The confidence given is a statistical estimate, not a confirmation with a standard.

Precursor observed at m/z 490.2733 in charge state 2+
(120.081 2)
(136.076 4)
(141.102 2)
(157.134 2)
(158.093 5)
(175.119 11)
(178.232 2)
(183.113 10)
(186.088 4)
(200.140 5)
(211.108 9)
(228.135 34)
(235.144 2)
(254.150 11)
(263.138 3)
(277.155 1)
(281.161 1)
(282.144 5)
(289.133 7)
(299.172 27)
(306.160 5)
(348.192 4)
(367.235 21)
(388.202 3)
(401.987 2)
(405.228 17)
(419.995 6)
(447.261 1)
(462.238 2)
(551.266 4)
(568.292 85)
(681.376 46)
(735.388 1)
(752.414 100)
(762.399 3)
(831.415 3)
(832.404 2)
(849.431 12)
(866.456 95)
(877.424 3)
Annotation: 752.41 = y(6) | 866.46 = y(7) | 568.29 = y(4) | 681.38 = y(5) | 228.14 = b(2) | 299.17 = b(3) | 405.23 = y(3) | 849.43 = y(7)-NH3 | 175.12 = y(1) | 211.11 = b(2)-NH3 | 289.13 = y(2)-NH3 | 306.16 = y(2) | 158.09 = y(1)-NH3 | 200.14 = a(2) | 282.14 = b(3)-NH3 | 348.19 = internal ALY | 186.09 = internal NA | 136.08 = imm Y | 551.27 = y(4)-NH3 | 388.20 = y(3)-NH3 | 263.14 = internal YV | 462.24 = internal NALY | 235.14 = internal YV-CO | 447.26 = internal ALYV | 735.39 = y(6)-NH3 | 281.16 = b(3)-H2O | 277.16 = internal LY
Putative peptide: INALYVMR
Probability: 0.99
Could also be: none found
Formula: C44H74N12O11S | Calculated monoisotopic mass: 978.5321 Da | Error: -0.0 ppm | Intensity explained: 88% | Cleavages seen: 7 of 7

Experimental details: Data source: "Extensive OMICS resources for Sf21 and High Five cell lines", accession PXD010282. The study covers Spodoptera frugiperda and Trichoplusia ni. Sample conditions: strain: High Five; material: cells; extract: tryptic peptides, high pH reversed-phase prefractionated; method: MaxQuant Andromeda peak list, HCD FTMS. Proteolysis: trypsin. Multiply charged fragments may be listed at their singly charged m/z, since the data were charge-deconvoluted.